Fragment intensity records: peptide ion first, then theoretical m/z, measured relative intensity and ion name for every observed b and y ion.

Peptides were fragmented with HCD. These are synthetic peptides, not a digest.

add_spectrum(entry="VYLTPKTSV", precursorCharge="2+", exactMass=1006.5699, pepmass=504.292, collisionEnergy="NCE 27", msms=[
    (118.086, 4, "y1"),
    (205.118, 3, "y2"),
    (263.139, 81, "b2"),
    (266.160, 2, "y5 2+"),
    (306.166, 1, "y3"),
    (373.226, 1, "y7 2+"),
    (376.223, 13, "b3"),
    (434.261, 7, "y4"),
    (445.753, 10, "b8 2+"),
    (454.758, 4, "y8 2+"),
    (477.271, 8, "b4"),
    (531.314, 100, "y5"),
    (632.361, 66, "y6"),
    (702.419, 1, "b6"),
    (745.445, 95, "y7"),
    (803.466, 3, "b7"),
    (890.498, 8, "b8"),
    (908.509, 20, "y8")
])

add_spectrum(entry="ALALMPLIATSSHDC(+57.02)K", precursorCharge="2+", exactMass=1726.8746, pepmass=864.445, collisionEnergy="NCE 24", msms=[
    (147.113, 1, "y1"),
    (185.128, 3, "b2"),
    (256.166, 16, "b3"),
    (369.250, 23, "b4"),
    (422.170, 1, "y3"),
    (500.290, 18, "b5"),
    (559.229, 1, "y4"),
    (597.343, 1, "b6"),
    (614.803, 18, "y11 2+"),
    (646.261, 2, "y5"),
    (680.323, 12, "y12 2+"),
    (710.427, 3, "b7"),
    (733.293, 4, "y6"),
    (736.865, 7, "y13 2+"),
    (772.384, 10, "y14 2+"),
    (823.511, 4, "b8"),
    (834.341, 6, "y7"),
    (905.378, 12, "y8"),
    (995.596, 1, "b10"),
    (1018.462, 4, "y9"),
    (1082.628, 1, "b11"),
    (1131.546, 3, "y10"),
    (1228.599, 100, "y11"),
    (1359.640, 13, "y12"),
    (1421.746, 3, "b14"),
    (1472.724, 2, "y13"),
    (1543.761, 2, "y14"),
    (1581.776, 1, "b15")
])

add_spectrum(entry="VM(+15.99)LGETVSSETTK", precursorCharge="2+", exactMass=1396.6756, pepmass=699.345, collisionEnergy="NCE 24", msms=[
    (147.113, 2, "y1"),
    (247.111, 80, "b2"),
    (248.160, 3, "y2"),
    (349.208, 5, "y3"),
    (360.195, 27, "b3"),
    (417.217, 7, "b4"),
    (478.251, 2, "y4"),
    (546.259, 10, "b5"),
    (565.283, 6, "y5"),
    (576.293, 5, "y11 2+"),
    (647.307, 5, "b6"),
    (649.811, 27, "y12 2+"),
    (652.315, 27, "y6"),
    (746.375, 5, "b7"),
    (751.383, 14, "y7"),
    (833.407, 1, "b8"),
    (852.431, 29, "y8"),
    (920.439, 1, "b9"),
    (981.474, 13, "y9"),
    (1038.495, 55, "y10"),
    (1049.482, 1, "b10"),
    (1150.530, 1, "b11"),
    (1151.579, 100, "y11"),
    (1251.577, 1, "b12"),
    (1298.614, 1, "y12")
])

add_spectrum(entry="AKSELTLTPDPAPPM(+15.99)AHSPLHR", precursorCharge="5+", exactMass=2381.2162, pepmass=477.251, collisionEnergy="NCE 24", msms=[
    (175.119, 4, "y1"),
    (200.139, 4, "b2"),
    (315.676, 3, "b6 2+"),
    (372.219, 3, "b7 2+"),
    (386.866, 21, "y10 3+"),
    (409.225, 2, "y7 2+"),
    (422.742, 10, "b8 2+"),
    (442.896, 49, "y12 3+"),
    (481.238, 3, "y13 3+"),
    (482.743, 5, "y8 2+"),
    (513.589, 18, "y14 3+"),
    (522.315, 4, "y4"),
    (528.782, 13, "b10 2+"),
    (529.298, 8, "b5"),
    (531.269, 34, "y9 2+"),
    (547.272, 10, "y15 3+"),
    (577.309, 4, "b11 2+"),
    (579.795, 100, "y10 2+"),
    (609.347, 5, "y5"),
    (612.827, 2, "b12 2+"),
    (615.314, 9, "y11 2+"),
    (630.346, 12, "b6"),
    (663.840, 38, "y12 2+"),
    (721.354, 5, "y13 2+"),
    (743.430, 16, "b7"),
    (746.406, 2, "y6"),
    (769.880, 3, "y14 2+"),
    (844.477, 11, "b8"),
    (1056.557, 2, "b10")
])

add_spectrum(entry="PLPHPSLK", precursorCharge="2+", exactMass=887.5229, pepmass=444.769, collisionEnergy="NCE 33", msms=[
    (147.113, 32, "y1"),
    (211.144, 30, "b2"),
    (260.197, 10, "y2"),
    (291.174, 5, "y5 2+"),
    (315.174, 2, "b6 2+"),
    (339.700, 20, "y6 2+"),
    (347.229, 8, "y3"),
    (396.242, 2, "y7 2+"),
    (444.282, 100, "y4"),
    (581.341, 12, "y5"),
    (629.341, 3, "b6"),
    (678.393, 65, "y6"),
    (791.477, 3, "y7")
])

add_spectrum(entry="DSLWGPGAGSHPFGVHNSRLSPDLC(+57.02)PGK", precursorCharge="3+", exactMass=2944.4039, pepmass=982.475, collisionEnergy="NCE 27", msms=[
    (147.113, 7, "y1"),
    (203.066, 5, "b2"),
    (204.134, 6, "y2"),
    (301.187, 67, "y3"),
    (316.150, 15, "b3"),
    (461.218, 13, "y4"),
    (502.230, 10, "b4"),
    (559.251, 17, "b5"),
    (574.302, 29, "y5"),
    (740.870, 7, "y13 2+"),
    (784.362, 7, "b8"),
    (786.381, 9, "y7"),
    (818.915, 9, "y15 2+"),
    (873.413, 4, "y8"),
    (892.449, 5, "y16 2+"),
    (928.416, 4, "b10"),
    (940.975, 59, "y17 2+"),
    (1009.505, 13, "y18 2+"),
    (1053.021, 10, "y19 2+"),
    (1065.475, 11, "b11"),
    (1080.522, 5, "b21 2+"),
    (1081.532, 38, "y20 2+"),
    (1117.050, 13, "y21 2+"),
    (1145.561, 15, "y22 2+"),
    (1186.562, 21, "b23 2+"),
    (1194.087, 80, "y23 2+"),
    (1222.598, 100, "y24 2+"),
    (1243.104, 6, "b24 2+"),
    (1309.596, 12, "b13"),
    (1315.638, 23, "y25 2+"),
    (1323.119, 22, "b25 2+"),
    (1480.733, 5, "y13"),
    (1880.944, 6, "y17")
])

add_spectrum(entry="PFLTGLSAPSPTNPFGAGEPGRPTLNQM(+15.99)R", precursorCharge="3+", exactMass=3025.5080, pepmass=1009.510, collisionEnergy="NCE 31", msms=[
    (175.119, 5, "y1"),
    (245.128, 56, "b2"),
    (358.213, 28, "b3"),
    (459.260, 11, "b4"),
    (516.274, 16, "y8 2+"),
    (516.282, 16, "b5"),
    (593.311, 6, "y10 2+"),
    (629.366, 14, "b6"),
    (686.344, 3, "y12 2+"),
    (716.398, 7, "b7"),
    (721.862, 1, "y13 2+"),
    (750.373, 2, "y14 2+"),
    (787.435, 8, "b8"),
    (823.907, 1, "y15 2+"),
    (872.433, 10, "y16 2+"),
    (875.440, 3, "y7"),
    (884.488, 1, "b9"),
    (929.455, 2, "y17 2+"),
    (971.520, 1, "b10"),
    (1028.505, 10, "y19 2+"),
    (1072.021, 4, "y20 2+"),
    (1088.563, 92, "y9"),
    (1120.547, 100, "y21 2+"),
    (1125.071, 6, "b23 2+"),
    (1156.066, 22, "y22 2+"),
    (1185.616, 4, "y10"),
    (1199.582, 43, "y23 2+"),
    (1256.124, 7, "y24 2+"),
    (1284.635, 16, "y25 2+"),
    (1335.159, 15, "y26 2+"),
    (1391.701, 5, "y27 2+"),
    (1465.235, 1, "y28 2+")
])

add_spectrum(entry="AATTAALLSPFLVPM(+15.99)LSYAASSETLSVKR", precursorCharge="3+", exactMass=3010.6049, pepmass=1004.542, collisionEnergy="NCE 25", msms=[
    (175.119, 12, "y1"),
    (244.129, 7, "b3"),
    (345.177, 7, "b4"),
    (416.214, 11, "b5"),
    (487.251, 27, "b6"),
    (489.314, 9, "y4"),
    (600.335, 31, "b7"),
    (699.865, 5, "y13 2+"),
    (713.419, 19, "b8"),
    (800.451, 15, "b9"),
    (832.489, 6, "y7"),
    (878.451, 82, "y16 2+"),
    (927.985, 16, "y17 2+"),
    (984.527, 14, "y18 2+"),
    (1058.061, 8, "y19 2+"),
    (1077.590, 12, "y10"),
    (1106.588, 100, "y20 2+"),
    (1150.104, 81, "y21 2+"),
    (1206.646, 43, "y22 2+"),
    (1263.188, 17, "y23 2+"),
    (1298.706, 14, "y24 2+"),
    (1311.690, 10, "y12"),
    (1334.225, 6, "y25 2+"),
    (1384.749, 6, "y26 2+"),
    (1398.722, 9, "y13"),
    (1755.895, 54, "y16")
])